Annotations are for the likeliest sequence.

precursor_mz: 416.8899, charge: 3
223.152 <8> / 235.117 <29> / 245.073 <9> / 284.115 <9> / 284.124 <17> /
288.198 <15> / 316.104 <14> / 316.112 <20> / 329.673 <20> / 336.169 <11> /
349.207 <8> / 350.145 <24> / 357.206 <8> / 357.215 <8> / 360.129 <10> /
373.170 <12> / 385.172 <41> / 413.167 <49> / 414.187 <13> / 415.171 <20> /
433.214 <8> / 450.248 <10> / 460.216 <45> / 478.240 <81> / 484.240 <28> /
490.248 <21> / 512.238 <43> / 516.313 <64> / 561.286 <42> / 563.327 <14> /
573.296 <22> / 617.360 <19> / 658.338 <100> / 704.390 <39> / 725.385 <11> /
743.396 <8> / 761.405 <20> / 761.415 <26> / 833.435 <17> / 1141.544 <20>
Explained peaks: 658.338 (y6), 478.240 (b4), 413.167 (PADE internal), 561.286 (y5), 350.145 (DPH internal), 490.248 (y4), 329.673 (y6^2), 316.112 (ADE internal), 284.124 (PAD internal), 450.248 (a4), 357.215 (y3-H2O)
Interpretation: KDPHIPADEVK
Estimated confidence: 90%
Modified residues: none; Calculated monoisotopic mass: 1247.6510 Da; Precursor error: -2.5 ppm; Matched intensity: 40%; Bonds covered: 4 of 10; Protein match: Carboxymethylenebutenolidase (CCNA_00511, A0A0H3C611); Residues: 164-174; Order not fixed by the main ion series: K1-H4, D8-K11

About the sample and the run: Sampled organism(s): Caulobacter vibrioides NA1000. Experimental condition: strain: NA1000; material: whole cells. The digestion used trypsin. Instrument of acquisition: timsTOF Pro.